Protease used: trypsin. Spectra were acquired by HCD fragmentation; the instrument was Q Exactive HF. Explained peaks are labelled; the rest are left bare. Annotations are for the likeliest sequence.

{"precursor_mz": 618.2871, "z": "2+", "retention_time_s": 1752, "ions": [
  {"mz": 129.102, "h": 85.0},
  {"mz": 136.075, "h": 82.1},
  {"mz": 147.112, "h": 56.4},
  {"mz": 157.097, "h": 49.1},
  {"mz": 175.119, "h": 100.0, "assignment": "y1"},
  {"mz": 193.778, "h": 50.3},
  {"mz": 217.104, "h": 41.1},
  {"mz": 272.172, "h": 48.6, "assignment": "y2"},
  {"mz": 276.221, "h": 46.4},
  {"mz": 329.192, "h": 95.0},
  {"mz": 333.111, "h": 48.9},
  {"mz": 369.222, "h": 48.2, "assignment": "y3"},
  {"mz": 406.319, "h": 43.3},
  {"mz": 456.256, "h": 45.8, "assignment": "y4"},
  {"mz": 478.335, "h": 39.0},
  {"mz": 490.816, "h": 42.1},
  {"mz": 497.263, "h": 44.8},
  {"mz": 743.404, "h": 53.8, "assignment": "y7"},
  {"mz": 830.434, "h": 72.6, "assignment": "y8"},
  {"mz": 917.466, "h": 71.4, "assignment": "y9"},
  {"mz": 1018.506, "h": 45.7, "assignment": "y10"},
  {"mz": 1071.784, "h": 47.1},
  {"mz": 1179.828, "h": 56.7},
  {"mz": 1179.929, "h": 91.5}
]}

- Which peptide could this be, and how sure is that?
  GC(+57.02)TSSSSLSPPR 99%

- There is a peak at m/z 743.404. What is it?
  The peak at m/z 743.404 is y7: the last 7 residues (SSLSPPR), charge 1+.

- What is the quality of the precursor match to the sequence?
  Theoretical m/z = 618.2879, thus error = -1.3 ppm.